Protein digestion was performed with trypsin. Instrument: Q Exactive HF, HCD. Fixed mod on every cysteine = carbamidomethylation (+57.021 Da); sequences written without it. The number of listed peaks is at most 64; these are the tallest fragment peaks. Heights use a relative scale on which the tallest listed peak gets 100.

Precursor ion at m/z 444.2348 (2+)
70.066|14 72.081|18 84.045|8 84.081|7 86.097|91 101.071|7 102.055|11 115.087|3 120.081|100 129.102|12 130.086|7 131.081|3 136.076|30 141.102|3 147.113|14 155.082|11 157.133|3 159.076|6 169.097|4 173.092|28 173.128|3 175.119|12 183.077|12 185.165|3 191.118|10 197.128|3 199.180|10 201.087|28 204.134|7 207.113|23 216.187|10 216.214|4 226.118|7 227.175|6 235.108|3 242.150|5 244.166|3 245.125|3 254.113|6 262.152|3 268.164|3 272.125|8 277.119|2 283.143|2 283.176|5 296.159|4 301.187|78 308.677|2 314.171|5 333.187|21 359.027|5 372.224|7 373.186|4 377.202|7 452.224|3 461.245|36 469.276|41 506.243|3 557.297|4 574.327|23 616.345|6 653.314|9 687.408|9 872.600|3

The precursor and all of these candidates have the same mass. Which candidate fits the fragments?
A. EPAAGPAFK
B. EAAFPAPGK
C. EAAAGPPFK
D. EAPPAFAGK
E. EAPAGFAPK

Final answer: B, EAAFPAPGK. Matches (b and y ions) = 1 for A, 9 for B, 5 for C, 3 for D and 3 for E.

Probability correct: 0.99
Fragment matches: imm. P (70.066); imm. E-18 (84.045); imm. K-17 (84.081); a1 (102.055); imm. F (120.081); y1-18 (129.102); y1-17 (130.086); internal PA-28 (141.102); y1 (147.113); internal PG (155.082); internal PA (169.097); a2 (173.092); b2-18 (183.077); b2 (201.087); y2 (204.134); internal APG (226.118); b3-18 (254.113); b3 (272.125); y3-18 (283.176); y3 (301.187); y6(2+) (308.677); y4 (372.224); y5 (469.276); y6 (616.345)
Further peaks fit a co-eluting peptide: EALLQASR (2+, m/z 444.25): y1 (175.119); y2 (262.152); b3 (314.171); y3 (333.187); y4 (461.245); y5 (574.327)